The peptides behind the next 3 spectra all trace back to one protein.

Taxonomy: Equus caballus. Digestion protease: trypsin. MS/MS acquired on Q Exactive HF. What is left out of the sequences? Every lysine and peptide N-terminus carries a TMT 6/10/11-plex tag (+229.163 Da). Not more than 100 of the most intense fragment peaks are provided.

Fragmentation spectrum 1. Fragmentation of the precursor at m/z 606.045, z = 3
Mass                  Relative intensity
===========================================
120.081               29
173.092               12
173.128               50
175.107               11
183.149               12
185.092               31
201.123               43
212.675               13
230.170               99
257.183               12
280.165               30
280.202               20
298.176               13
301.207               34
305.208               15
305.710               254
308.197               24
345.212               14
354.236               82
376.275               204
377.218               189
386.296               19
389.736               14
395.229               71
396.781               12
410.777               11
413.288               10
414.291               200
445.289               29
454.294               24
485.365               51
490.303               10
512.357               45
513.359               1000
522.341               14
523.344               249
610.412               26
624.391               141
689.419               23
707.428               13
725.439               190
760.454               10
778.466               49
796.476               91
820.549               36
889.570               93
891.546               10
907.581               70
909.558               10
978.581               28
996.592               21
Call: ALVPPISLATTFK 99%
Labelled peaks: {"120.08": "F immonium", "173.09": "int(AT)", "173.13": "int(IS-CO)", "201.12": "int(IS)", "230.17": "tag ion", "280.17": "int(PIS-H2O)", "298.18": "int(PIS)", "301.21": "b1", "308.20": "int(PPI)", "376.28": "y1", "386.30": "a2", "389.74": "y5-H2O++", "395.23": "int(PPIS)", "414.29": "b2", "485.37": "a3", "513.36": "b3", "523.34": "y2", "610.41": "b4", "624.39": "y3", "707.43": "y4-H2O", "725.44": "y4", "778.47": "y5-H2O", "796.48": "y5", "820.55": "b6", "889.57": "b7-H2O", "891.55": "y6-H2O", "907.58": "b7", "909.56": "y6", "978.58": "y7-H2O", "996.59": "y7"}

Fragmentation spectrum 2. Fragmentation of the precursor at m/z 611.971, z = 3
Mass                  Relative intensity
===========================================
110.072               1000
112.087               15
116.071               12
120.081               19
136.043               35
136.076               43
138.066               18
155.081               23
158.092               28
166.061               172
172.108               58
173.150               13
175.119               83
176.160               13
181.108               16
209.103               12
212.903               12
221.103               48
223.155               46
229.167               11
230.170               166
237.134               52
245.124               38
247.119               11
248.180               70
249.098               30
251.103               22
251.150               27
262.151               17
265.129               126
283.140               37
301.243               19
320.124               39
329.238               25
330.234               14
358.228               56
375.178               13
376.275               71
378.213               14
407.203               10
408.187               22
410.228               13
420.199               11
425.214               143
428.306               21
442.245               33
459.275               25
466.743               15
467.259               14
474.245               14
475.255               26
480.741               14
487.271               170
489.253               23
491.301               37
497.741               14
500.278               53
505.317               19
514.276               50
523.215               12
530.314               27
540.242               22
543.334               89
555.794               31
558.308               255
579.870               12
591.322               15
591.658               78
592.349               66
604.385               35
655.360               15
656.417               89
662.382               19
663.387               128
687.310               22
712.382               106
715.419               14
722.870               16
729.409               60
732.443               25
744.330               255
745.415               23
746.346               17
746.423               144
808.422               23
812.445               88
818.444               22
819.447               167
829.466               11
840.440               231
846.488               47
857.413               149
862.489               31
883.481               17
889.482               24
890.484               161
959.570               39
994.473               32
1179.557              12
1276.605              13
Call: QEAPGQHLGFDYSR 99%
Labelled peaks: {"110.07": "H immonium", "112.09": "R-NH3 immonium", "120.08": "F immonium", "136.08": "Y immonium", "155.08": "int(PG)", "158.09": "y1-NH3", "175.12": "y1", "223.16": "int(HL-CO)", "230.17": "tag ion", "245.12": "y2-NH3", "251.10": "int(YS)", "251.15": "int(HL)", "262.15": "y2", "283.14": "int(PGQ)", "320.12": "int(GFD)", "330.23": "a1", "358.23": "b1", "407.20": "y3-H2O", "408.19": "y3-NH3", "420.20": "int(PGQH)", "425.21": "y3", "459.28": "a2", "480.74": "b7-NH3++", "487.27": "b2", "489.25": "b7++", "497.74": "y8++", "523.22": "y4-NH3", "530.31": "a3", "540.24": "y4", "558.31": "b3", "655.36": "b4", "687.31": "y5", "712.38": "b5", "744.33": "y6", "812.45": "a6", "840.44": "b6", "857.41": "y7", "994.47": "y8", "1179.56": "y10", "1276.61": "y11"}

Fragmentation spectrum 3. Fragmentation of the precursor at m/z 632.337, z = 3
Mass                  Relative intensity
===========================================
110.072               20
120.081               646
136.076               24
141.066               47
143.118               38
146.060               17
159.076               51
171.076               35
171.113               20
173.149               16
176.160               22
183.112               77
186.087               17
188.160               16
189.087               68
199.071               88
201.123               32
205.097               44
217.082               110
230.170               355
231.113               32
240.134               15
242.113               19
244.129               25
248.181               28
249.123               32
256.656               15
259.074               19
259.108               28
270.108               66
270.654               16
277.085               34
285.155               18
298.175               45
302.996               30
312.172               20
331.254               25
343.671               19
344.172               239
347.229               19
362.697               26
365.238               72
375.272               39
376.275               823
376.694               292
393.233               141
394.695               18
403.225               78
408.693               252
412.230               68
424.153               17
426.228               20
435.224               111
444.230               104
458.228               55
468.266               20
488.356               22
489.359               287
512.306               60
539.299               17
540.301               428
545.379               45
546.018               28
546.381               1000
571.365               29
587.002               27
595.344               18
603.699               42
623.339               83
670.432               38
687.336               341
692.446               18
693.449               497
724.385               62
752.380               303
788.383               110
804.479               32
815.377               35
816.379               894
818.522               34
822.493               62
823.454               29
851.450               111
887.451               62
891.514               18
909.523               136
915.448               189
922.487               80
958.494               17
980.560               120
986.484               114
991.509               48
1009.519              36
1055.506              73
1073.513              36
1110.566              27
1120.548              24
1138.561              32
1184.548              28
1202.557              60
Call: YFM[Oxidation]EVASEFGLK 99%
Labelled peaks: {"120.08": "F immonium", "136.08": "Y immonium", "141.07": "int(AS-H2O)", "143.12": "int(VA-CO)", "159.08": "int(AS)", "171.11": "int(VA)", "189.09": "int(SE-CO)", "199.07": "int(SE-H2O)", "205.10": "int(FG)", "217.08": "int(SE)", "230.17": "tag ion", "259.07": "int(M[Oxidation]E-H2O)", "277.09": "int(M[Oxidation]E)", "347.23": "y4++", "365.24": "a1", "376.28": "y1", "393.23": "b1", "424.15": "int(FM[Oxidation]E)", "489.36": "y2", "512.31": "a2", "540.30": "b2", "546.38": "y3", "623.34": "b3-CH4SO", "687.34": "b3", "693.45": "y4", "752.38": "b4-CH4SO", "788.38": "a4", "804.48": "y5-H2O", "816.38": "b4", "822.49": "y5", "851.45": "b5-CH4SO", "887.45": "a5", "891.51": "y6-H2O", "909.52": "y6", "915.45": "b5", "922.49": "b6-CH4SO", "958.49": "a6", "980.56": "y7", "986.48": "b6", "1009.52": "b7-CH4SO", "1055.51": "b7-H2O", "1073.51": "b7", "1138.56": "b8-CH4SO", "1184.55": "b8-H2O", "1202.56": "b8"}

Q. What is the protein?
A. Cystathionine gamma-lyase (CTH, A0A9L0R180).

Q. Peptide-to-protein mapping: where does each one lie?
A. ALVPPISLATTFK (63-75), QEAPGQHLGFDYSR (76-89), YFMEVASEFGLK (147-158).

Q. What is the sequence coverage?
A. That is 39 of 432 residues, so 9%.